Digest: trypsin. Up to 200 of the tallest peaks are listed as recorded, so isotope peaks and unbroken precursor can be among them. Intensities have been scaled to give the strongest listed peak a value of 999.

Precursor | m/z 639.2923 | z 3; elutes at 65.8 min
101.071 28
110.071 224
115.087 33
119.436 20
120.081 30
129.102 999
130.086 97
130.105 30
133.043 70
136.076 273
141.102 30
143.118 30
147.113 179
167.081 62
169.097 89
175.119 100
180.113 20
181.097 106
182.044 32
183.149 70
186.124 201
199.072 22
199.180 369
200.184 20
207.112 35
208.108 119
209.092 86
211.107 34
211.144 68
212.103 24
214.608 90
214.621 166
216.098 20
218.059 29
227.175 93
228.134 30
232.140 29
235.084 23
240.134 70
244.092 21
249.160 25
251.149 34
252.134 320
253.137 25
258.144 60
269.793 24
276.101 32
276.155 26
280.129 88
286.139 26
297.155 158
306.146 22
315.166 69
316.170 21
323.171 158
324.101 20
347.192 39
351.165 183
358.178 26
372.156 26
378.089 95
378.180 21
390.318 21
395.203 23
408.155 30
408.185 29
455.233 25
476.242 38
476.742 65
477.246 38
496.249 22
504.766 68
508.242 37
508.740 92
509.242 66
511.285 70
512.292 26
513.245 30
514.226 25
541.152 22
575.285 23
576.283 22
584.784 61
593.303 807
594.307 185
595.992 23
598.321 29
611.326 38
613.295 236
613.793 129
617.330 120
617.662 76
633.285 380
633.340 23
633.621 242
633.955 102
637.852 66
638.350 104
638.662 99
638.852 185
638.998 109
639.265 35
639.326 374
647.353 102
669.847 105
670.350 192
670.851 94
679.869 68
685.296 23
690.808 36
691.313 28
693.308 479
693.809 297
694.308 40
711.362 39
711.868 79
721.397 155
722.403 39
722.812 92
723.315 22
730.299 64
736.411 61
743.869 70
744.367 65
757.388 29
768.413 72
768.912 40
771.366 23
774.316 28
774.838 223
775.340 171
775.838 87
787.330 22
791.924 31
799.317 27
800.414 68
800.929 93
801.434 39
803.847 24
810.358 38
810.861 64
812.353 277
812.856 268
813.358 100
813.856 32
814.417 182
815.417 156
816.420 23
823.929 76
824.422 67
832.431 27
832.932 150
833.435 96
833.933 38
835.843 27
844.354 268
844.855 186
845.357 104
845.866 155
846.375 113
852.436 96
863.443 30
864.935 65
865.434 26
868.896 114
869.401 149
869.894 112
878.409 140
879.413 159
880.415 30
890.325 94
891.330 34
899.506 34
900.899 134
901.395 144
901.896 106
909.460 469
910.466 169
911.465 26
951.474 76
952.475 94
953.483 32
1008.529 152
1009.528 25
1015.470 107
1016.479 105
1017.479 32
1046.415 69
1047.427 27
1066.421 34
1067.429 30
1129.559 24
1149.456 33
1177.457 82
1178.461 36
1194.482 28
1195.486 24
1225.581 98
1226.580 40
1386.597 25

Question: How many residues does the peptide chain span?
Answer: A total of 17 residues.

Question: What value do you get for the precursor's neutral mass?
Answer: Evaluating 3 × (m/z − 1.00728) gives 1914.855 Da.

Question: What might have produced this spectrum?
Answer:
1. QPAAYC(cam)GC(cam)VGMKPTYGR, 0.99

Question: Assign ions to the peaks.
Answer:
ion	m/z
y1	175.119
y2	232.140
y3	395.203
y4	496.249
y5	593.303
y6	721.397
y7	852.436
y8	909.460
y8(2+)	455.233
y9	1008.529
y9(2+)	504.766
y10(2+)	584.784
y11	1225.581
y11(2+)	613.295
y12(2+)	693.308
y13(2+)	774.838
y14(2+)	810.358
b3	297.155
y3-NH3	378.180
b2-H2O	208.108
b2-NH3	209.092
b3-NH3	280.129
b4-NH3	351.165
b5-H2O	513.245
b5-NH3	514.226
b7-H2O	730.299
b8-H2O	890.325
b10-H2O	1046.415
b11-H2O	1177.457
a1	101.071
precursor-H2O(3+)	633.285
int. PAA	240.134
int. AAY	306.146
int. C(cam)GC(cam)	378.089
int. YC(cam)GC(cam)	541.152
imm C(cam)	133.043
imm Y	136.076
y5 M+1	594.307
y11(2+) M+1	613.793
precursor-H2O(3+) M+1	633.621
precursor-H2O(3+) M+2	633.955
y12(2+) M+1	693.809
y12(2+) M+2	694.308
y6 M+1	722.403
y13(2+) M+1	775.340
y13(2+) M+2	775.838
y14(2+) M+1	810.861
b8-H2O M+1	891.330
y8 M+1	910.466
y8 M+2	911.465
y9 M+1	1009.528
b10-H2O M+1	1047.427
b11-H2O M+1	1178.461
y11 M+1	1226.580